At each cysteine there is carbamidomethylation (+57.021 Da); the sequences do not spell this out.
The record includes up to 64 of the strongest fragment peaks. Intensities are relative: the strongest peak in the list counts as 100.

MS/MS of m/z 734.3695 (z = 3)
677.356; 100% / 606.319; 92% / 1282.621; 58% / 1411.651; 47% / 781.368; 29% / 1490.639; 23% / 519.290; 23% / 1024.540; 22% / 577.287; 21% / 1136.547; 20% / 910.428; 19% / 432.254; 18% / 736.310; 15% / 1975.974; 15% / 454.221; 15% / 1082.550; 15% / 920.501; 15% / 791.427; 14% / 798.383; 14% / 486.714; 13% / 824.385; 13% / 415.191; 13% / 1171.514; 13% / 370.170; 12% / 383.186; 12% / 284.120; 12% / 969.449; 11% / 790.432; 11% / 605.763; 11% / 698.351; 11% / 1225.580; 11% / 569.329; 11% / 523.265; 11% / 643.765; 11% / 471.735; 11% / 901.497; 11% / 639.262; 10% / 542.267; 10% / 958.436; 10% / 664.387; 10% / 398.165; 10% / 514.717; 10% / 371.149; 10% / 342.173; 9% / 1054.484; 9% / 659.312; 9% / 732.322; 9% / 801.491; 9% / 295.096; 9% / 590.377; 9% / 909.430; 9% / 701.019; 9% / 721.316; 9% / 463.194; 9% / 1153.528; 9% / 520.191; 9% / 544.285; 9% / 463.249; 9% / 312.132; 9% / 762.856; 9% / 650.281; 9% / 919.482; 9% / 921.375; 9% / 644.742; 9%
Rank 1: (+26)-QADLEKEELAEELASSLSGR
Estimated confidence: fairly high
Competing matches: n/a
Modifications: an acetaldehyde adduct on the N-terminus
Error: +0.3 ppm
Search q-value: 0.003
Protein's organism: Mus musculus
Stretches of unproven order: Q1-A2, D3-L4, E5-E8, L9-A10, L17-R20
Annotated peaks: 432.254 [y4+] | 454.221 [b4+] | 519.290 [y5+] | 577.287 [b10++] | 606.319 [y6+] | 677.356 [y7+] | 790.432 [y8+] | 798.383 [b14++] | 919.482 [y9+] | 969.449 [b8+] | 1136.547 [b10-NH3+] | 1282.621 [b11+] | 1411.651 [b12+] | 1975.974 [y18+]

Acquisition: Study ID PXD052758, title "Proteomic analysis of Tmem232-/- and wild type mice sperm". Sample source (organism): Mus musculus. The sample: material: sperm from caudal epididymis; time: 8 weeks old; multiplexed genotypes: Tmem232 knockout and wild type. Protease for the digest: trypsin. These spectra were measured on timsTOF Pro. Processing: isotope clusters collapsed and converted to charge 1; other peaks left as measured.